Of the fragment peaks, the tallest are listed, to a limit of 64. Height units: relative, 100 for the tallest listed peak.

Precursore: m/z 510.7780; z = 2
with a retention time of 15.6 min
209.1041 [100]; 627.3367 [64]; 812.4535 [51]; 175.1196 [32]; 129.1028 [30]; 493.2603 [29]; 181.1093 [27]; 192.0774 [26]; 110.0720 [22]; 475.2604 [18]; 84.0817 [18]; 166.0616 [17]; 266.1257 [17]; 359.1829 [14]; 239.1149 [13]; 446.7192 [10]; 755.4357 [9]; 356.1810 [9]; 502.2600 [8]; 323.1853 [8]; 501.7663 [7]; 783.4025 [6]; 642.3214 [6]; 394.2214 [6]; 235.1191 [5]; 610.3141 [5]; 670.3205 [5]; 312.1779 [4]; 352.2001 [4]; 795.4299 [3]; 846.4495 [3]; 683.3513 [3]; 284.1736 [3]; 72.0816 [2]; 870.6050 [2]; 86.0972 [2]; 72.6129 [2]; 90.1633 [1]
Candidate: AHGKPFAHR - very high, 99%
Elemental formula: C46H69N17O10
Error: +0.1 ppm
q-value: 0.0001
Taxon: Mus musculus
Measured neutral mass: 1019.541 Da
Identified fragments: {"84.0817": "imm K-NH3", "110.0720": "imm H", "175.1196": "y1+", "181.1093": "a2+", "209.1041": "b2+", "266.1257": "b3+", "312.1779": "y2+", "323.1853": "internal-HGK", "394.2214": "b4+", "475.2604": "y8++", "502.2600": "p-NH3++", "610.3141": "y5-NH3+", "627.3367": "y5+", "755.4357": "y6+", "795.4299": "y7-NH3+", "812.4535": "y7+", "846.4495": "b8+"}

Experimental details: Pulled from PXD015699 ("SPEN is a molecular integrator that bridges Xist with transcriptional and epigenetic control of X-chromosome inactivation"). The sample was sourced from Mus musculus. Conditions of this sample: material: nuclear extract; extract: GFP-trap immunoprecipitate. Enzyme: trypsin. Mass spectrometer Q Exactive HF-X, fragmentation HCD.